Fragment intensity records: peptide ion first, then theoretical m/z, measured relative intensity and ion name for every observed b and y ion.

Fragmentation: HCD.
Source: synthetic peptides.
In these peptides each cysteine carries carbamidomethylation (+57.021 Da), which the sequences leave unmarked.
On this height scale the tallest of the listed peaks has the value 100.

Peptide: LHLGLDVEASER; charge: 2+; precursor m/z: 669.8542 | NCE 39
m/z 251.150 intensiteit 100 <b(2)>
m/z 975.474 intensiteit 38 <y(9)>
m/z 1088.558 intensiteit 38 <y(10)>
m/z 690.342 intensiteit 28 <y(6)>
m/z 175.119 intensiteit 19 <y(1)>
m/z 364.234 intensiteit 17 <b(3)>
m/z 462.231 intensiteit 15 <y(4)>
m/z 805.369 intensiteit 8 <y(7)>
m/z 591.273 intensiteit 5 <y(5)>
m/z 918.453 intensiteit 4 <y(8)>
m/z 421.256 intensiteit 3 <b(4)>
m/z 391.194 intensiteit 3 <y(3)>
m/z 613.312 intensiteit 3 <y(11)(2+)>
m/z 304.162 intensiteit 2 <y(2)>
m/z 649.367 intensiteit 1 <b(6)>
m/z 534.340 intensiteit 1 <b(5)>
m/z 325.187 intensiteit 1 <b(6)(2+)>
m/z 748.435 intensiteit 1 <b(7)>
m/z 1225.617 intensiteit 1 <y(11)>
m/z 877.478 intensiteit 1 <b(8)>
m/z 518.277 intensiteit 1 <b(10)(2+)>
m/z 948.515 intensiteit 1 <b(9)>

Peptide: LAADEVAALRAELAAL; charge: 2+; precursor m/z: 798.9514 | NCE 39
m/z 185.128 intensiteit 100 <b(2)>
m/z 998.599 intensiteit 67 <y(10)>
m/z 1210.643 intensiteit 32 <b(12)>
m/z 1097.668 intensiteit 28 <y(11)>
m/z 927.562 intensiteit 28 <y(9)>
m/z 132.102 intensiteit 22 <y(1)>
m/z 203.139 intensiteit 22 <y(2)>
m/z 256.166 intensiteit 21 <b(3)>
m/z 371.193 intensiteit 18 <b(4)>
m/z 1226.710 intensiteit 18 <y(12)>
m/z 743.441 intensiteit 18 <y(7)>
m/z 1341.737 intensiteit 15 <y(13)>
m/z 1412.774 intensiteit 14 <y(14)>
m/z 856.525 intensiteit 14 <y(8)>
m/z 541.304 intensiteit 11 <b(11)(2+)>
m/z 500.235 intensiteit 8 <b(5)>
m/z 1323.727 intensiteit 6 <b(13)>
m/z 1394.764 intensiteit 6 <b(14)>
m/z 1010.563 intensiteit 5 <b(10)>
m/z 599.304 intensiteit 5 <b(6)>
m/z 670.341 intensiteit 4 <b(7)>
m/z 1483.812 intensiteit 4 <y(15)>
m/z 274.176 intensiteit 3 <y(3)>
m/z 741.378 intensiteit 3 <b(8)>
m/z 1081.600 intensiteit 2 <b(11)>
m/z 505.785 intensiteit 2 <b(10)(2+)>

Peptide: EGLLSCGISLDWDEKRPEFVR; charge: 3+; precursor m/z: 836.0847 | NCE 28
m/z 1047.507 intensiteit 100 <y(17)(2+)>
m/z 838.923 intensiteit 57 <y(13)(2+)>
m/z 300.155 intensiteit 52 <b(3)>
m/z 1003.991 intensiteit 50 <y(16)(2+)>
m/z 923.976 intensiteit 48 <y(15)(2+)>
m/z 830.408 intensiteit 40 <b(8)>
m/z 681.352 intensiteit 23 <y(10)(2+)>
m/z 1104.049 intensiteit 22 <y(18)(2+)>
m/z 187.071 intensiteit 21 <b(2)>
m/z 895.465 intensiteit 12 <y(14)(2+)>
m/z 795.407 intensiteit 10 <y(12)(2+)>
m/z 738.865 intensiteit 10 <y(11)(2+)>
m/z 530.799 intensiteit 8 <y(8)(2+)>
m/z 413.239 intensiteit 7 <b(4)>
m/z 500.271 intensiteit 5 <b(5)>
m/z 175.119 intensiteit 4 <y(1)>
m/z 647.351 intensiteit 3 <y(5)>
m/z 466.277 intensiteit 3 <y(7)(2+)>
m/z 1060.590 intensiteit 2 <y(8)>
m/z 421.256 intensiteit 2 <y(3)>
m/z 660.302 intensiteit 2 <b(6)>
m/z 717.324 intensiteit 2 <b(7)>
m/z 931.547 intensiteit 2 <y(7)>
m/z 588.312 intensiteit 2 <y(9)(2+)>
m/z 1361.696 intensiteit 1 <y(10)>
m/z 1160.591 intensiteit 1 <y(19)(2+)>
m/z 917.440 intensiteit 1 <b(9)>
m/z 402.230 intensiteit 1 <y(6)(2+)>
m/z 1145.551 intensiteit 1 <b(11)>

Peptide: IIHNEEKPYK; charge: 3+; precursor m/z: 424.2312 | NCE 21
m/z 522.759 intensiteit 100 <y(8)(2+)>
m/z 579.301 intensiteit 31 <y(9)(2+)>
m/z 227.175 intensiteit 8 <b(2)>
m/z 407.229 intensiteit 5 <y(3)>
m/z 332.687 intensiteit 4 <y(5)(2+)>
m/z 454.230 intensiteit 4 <y(7)(2+)>
m/z 562.790 intensiteit 3 <b(9)(2+)>
m/z 607.320 intensiteit 3 <b(5)>
m/z 907.452 intensiteit 3 <y(7)>
m/z 736.362 intensiteit 2 <b(6)>
m/z 364.234 intensiteit 2 <b(3)>
m/z 147.113 intensiteit 2 <y(1)>
m/z 535.324 intensiteit 1 <y(4)>
m/z 793.409 intensiteit 1 <y(6)>
m/z 432.732 intensiteit 1 <b(7)(2+)>
m/z 664.366 intensiteit 1 <y(5)>
m/z 268.166 intensiteit 1 <y(4)(2+)>
m/z 204.118 intensiteit 1 <y(3)(2+)>
m/z 310.176 intensiteit 1 <y(2)>
m/z 368.685 intensiteit 1 <b(6)(2+)>
m/z 478.277 intensiteit 1 <b(4)>
m/z 864.457 intensiteit 1 <b(7)>
m/z 304.164 intensiteit 1 <b(5)(2+)>

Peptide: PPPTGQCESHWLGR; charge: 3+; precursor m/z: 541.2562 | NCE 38
m/z 175.119 intensiteit 100 <y(1)>
m/z 531.304 intensiteit 93 <y(4)>
m/z 714.328 intensiteit 76 <y(12)(2+)>
m/z 665.802 intensiteit 55 <y(11)(2+)>
m/z 345.224 intensiteit 54 <y(3)>
m/z 615.278 intensiteit 44 <y(10)(2+)>
m/z 755.395 intensiteit 44 <y(6)>
m/z 232.140 intensiteit 41 <y(2)>
m/z 668.363 intensiteit 39 <y(5)>
m/z 1044.468 intensiteit 30 <y(8)>
m/z 1229.548 intensiteit 24 <y(10)>
m/z 762.854 intensiteit 20 <y(13)(2+)>
m/z 884.437 intensiteit 19 <y(7)>
m/z 195.113 intensiteit 18 <b(2)>

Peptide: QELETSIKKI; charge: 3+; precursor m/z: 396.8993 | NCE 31
m/z 260.197 intensiteit 100 <y(2)>
m/z 388.292 intensiteit 92 <y(3)>
m/z 689.456 intensiteit 59 <y(6)>
m/z 588.408 intensiteit 56 <y(5)>
m/z 345.231 intensiteit 52 <y(6)(2+)>
m/z 818.498 intensiteit 40 <y(7)>
m/z 132.102 intensiteit 39 <y(1)>
m/z 529.298 intensiteit 38 <b(9)(2+)>
m/z 501.376 intensiteit 31 <y(4)>
m/z 409.753 intensiteit 29 <y(7)(2+)>
m/z 294.708 intensiteit 26 <y(5)(2+)>
m/z 466.295 intensiteit 20 <y(8)(2+)>
m/z 258.108 intensiteit 11 <b(2)>
m/z 251.192 intensiteit 8 <y(4)(2+)>
m/z 371.193 intensiteit 5 <b(3)>
m/z 500.235 intensiteit 4 <b(4)>

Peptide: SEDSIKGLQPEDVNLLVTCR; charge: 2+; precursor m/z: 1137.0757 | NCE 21
m/z 1315.667 intensiteit 100 <y(11)>
m/z 958.484 intensiteit 84 <b(9)>
m/z 830.425 intensiteit 47 <b(8)>
m/z 1613.832 intensiteit 39 <y(14)>
m/z 974.545 intensiteit 36 <y(8)>
m/z 971.525 intensiteit 36 <y(17)(2+)>
m/z 1299.606 intensiteit 34 <b(12)>
m/z 871.467 intensiteit 30 <y(15)(2+)>
m/z 436.197 intensiteit 30 <y(3)>
m/z 1029.038 intensiteit 25 <y(18)(2+)>
m/z 532.225 intensiteit 17 <b(5)>
m/z 660.320 intensiteit 15 <b(6)>
m/z 175.119 intensiteit 13 <y(1)>
m/z 875.477 intensiteit 11 <y(7)>
m/z 648.350 intensiteit 11 <y(5)>
m/z 1556.810 intensiteit 11 <y(13)>
m/z 1837.954 intensiteit 10 <b(17)>
m/z 535.266 intensiteit 10 <y(4)>
m/z 419.141 intensiteit 9 <b(4)>
m/z 335.150 intensiteit 8 <y(2)>
m/z 1089.572 intensiteit 8 <y(9)>

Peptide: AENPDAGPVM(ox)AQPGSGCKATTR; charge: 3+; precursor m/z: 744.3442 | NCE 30
m/z 958.951 intensiteit 100 <y(19)(2+)>
m/z 1034.505 intensiteit 82 <y(10)>
m/z 817.393 intensiteit 75 <y(16)(2+)>
m/z 852.911 intensiteit 54 <y(17)(2+)>
m/z 201.087 intensiteit 52 <b(2)>
m/z 517.756 intensiteit 44 <y(10)(2+)>
m/z 788.882 intensiteit 43 <y(15)(2+)>
m/z 315.130 intensiteit 31 <b(3)>
m/z 910.425 intensiteit 22 <y(18)(2+)>
m/z 690.822 intensiteit 19 <y(13)(2+)>
m/z 1015.973 intensiteit 11 <y(20)(2+)>
m/z 1233.600 intensiteit 9 <y(12)>
m/z 793.398 intensiteit 8 <y(7)>
m/z 448.251 intensiteit 8 <y(4)>
m/z 1162.563 intensiteit 8 <y(11)>
m/z 937.452 intensiteit 7 <y(9)>
m/z 617.304 intensiteit 6 <y(12)(2+)>
m/z 412.183 intensiteit 6 <b(4)>

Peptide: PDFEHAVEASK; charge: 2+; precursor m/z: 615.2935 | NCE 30
m/z 741.389 intensiteit 100 <y(7)>
m/z 213.087 intensiteit 92 <b(2)>
m/z 509.254 intensiteit 81 <y(9)(2+)>
m/z 566.767 intensiteit 70 <y(10)(2+)>
m/z 1017.500 intensiteit 67 <y(9)>
m/z 604.330 intensiteit 58 <y(6)>
m/z 234.145 intensiteit 55 <y(2)>
m/z 1132.527 intensiteit 52 <y(10)>
m/z 147.113 intensiteit 50 <y(1)>
m/z 305.182 intensiteit 44 <y(3)>
m/z 697.294 intensiteit 42 <b(6)>
m/z 489.198 intensiteit 38 <b(4)>
m/z 925.405 intensiteit 38 <b(8)>
m/z 796.362 intensiteit 37 <b(7)>
m/z 870.432 intensiteit 36 <y(8)>
m/z 434.225 intensiteit 36 <y(4)>
m/z 996.442 intensiteit 34 <b(9)>
m/z 360.155 intensiteit 33 <b(3)>
m/z 626.257 intensiteit 30 <b(5)>
m/z 533.293 intensiteit 28 <y(5)>
m/z 371.198 intensiteit 23 <y(7)(2+)>
m/z 463.206 intensiteit 17 <b(8)(2+)>
m/z 1083.474 intensiteit 8 <b(10)>
m/z 498.725 intensiteit 8 <b(9)(2+)>

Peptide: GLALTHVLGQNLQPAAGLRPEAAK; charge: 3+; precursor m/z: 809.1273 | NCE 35
m/z 1080.616 intensiteit 100 <y(11)>
m/z 242.150 intensiteit 23 <b(3)>
m/z 147.113 intensiteit 20 <y(1)>
m/z 171.113 intensiteit 19 <b(2)>
m/z 1104.616 intensiteit 18 <b(11)>
m/z 692.409 intensiteit 16 <b(7)>
m/z 805.493 intensiteit 15 <b(8)>
m/z 540.812 intensiteit 15 <y(11)(2+)>
m/z 983.563 intensiteit 14 <y(10)>
m/z 990.573 intensiteit 12 <b(10)>
m/z 912.526 intensiteit 11 <y(9)>
m/z 552.812 intensiteit 9 <b(11)(2+)>
m/z 841.489 intensiteit 9 <y(8)>
m/z 1208.675 intensiteit 9 <y(12)>
m/z 593.341 intensiteit 8 <b(6)>
m/z 1217.700 intensiteit 8 <b(12)>
m/z 515.282 intensiteit 6 <y(5)>
m/z 258.145 intensiteit 3 <y(5)(2+)>